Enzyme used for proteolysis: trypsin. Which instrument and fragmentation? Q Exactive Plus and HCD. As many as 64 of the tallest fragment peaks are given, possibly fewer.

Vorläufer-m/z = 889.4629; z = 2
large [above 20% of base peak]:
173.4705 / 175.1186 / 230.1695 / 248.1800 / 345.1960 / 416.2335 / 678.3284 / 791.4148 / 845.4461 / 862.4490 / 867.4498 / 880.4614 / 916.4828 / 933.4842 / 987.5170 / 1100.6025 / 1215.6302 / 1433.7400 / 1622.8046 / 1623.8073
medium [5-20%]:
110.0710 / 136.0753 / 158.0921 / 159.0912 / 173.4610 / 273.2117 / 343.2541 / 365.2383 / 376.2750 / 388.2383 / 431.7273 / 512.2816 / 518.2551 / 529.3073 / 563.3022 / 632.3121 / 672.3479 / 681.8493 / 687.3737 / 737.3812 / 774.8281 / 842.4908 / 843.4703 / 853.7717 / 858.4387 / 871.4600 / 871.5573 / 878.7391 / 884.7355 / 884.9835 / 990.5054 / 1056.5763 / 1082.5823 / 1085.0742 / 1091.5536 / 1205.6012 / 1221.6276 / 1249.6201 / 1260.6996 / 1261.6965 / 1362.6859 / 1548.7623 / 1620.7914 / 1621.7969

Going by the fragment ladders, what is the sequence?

Precursor at m/z 889.4629 and 2+, hence neutral mass 1776.911 Da.

y ladder (C-terminus first), start = water + proton (19.018):
y1 175.1186: +156.1008 = R
y? 529.3073: +354.1887 = a gap, not read here
y? 687.3737: +158.0664 = perhaps A + S, or G + T (order unknown)
y? 845.4461: +158.0724 = perhaps A + S, or G + T (order unknown)
y? 916.4828: +71.0367 = A
y? 987.5170: +71.0342 = A
y? 1100.6025: +113.0855 = L/I
y? 1215.6302: +115.0277 = D
y? 1362.6859: +147.0557 = F
y? 1433.7400: +71.0541 = A
From the final y ion to the full peptide (MH+): 344.18 = D with the terminal +229.16

Beginning at a proton (1.007), read the b ions from the N-terminus:
b1 345.1960: +344.1887 = D with the terminal +229.16
b2 416.2335: +71.0375 = A
b3 563.3022: +147.0687 = F
b4 678.3284: +115.0262 = D
b5 791.4148: +113.0864 = L/I
b6 862.4490: +71.0342 = A
b7 933.4842: +71.0352 = A
b8 990.5054: +57.0212 = G
b9 1091.5536: +101.0482 = T
b11 1249.6201: +158.0665 = perhaps A + S, or G + T (order unknown)

The steps fix [TMT6plex]-DAFDLAAGT<gap 158.0665><gap 354.1887>R, where a mass stands for residues that they leave open. I and L are not distinguished.

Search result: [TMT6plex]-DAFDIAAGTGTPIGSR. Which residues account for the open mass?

Gap 158.0665 -> GT (158.069)
Gap 354.1887 -> PIGS (354.190)
The peptide's calculated mass is 1776.921 Da.

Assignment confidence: 99%
Labelled peaks: y1 at 175.1186, y5 at 529.3073, y7 at 687.3737, y9 at 845.4461, y10 at 916.4828, y11 at 987.5170, y12 at 1100.6025, y13 at 1215.6302, y14 at 1362.6859, y14++ at 681.8493, y15 at 1433.7400, b1 at 345.1960, b2 at 416.2335, b3 at 563.3022, b4 at 678.3284, b5 at 791.4148, b6 at 862.4490, b7 at 933.4842, b8 at 990.5054, b9 at 1091.5536, b11 at 1249.6201, y1-NH3 at 158.0921, y5-NH3 at 512.2816, y12-H2O at 1082.5823, a2 at 388.2383, a11 at 1221.6276, precursor-H2O++ at 880.4614, cleaved tag at 230.1695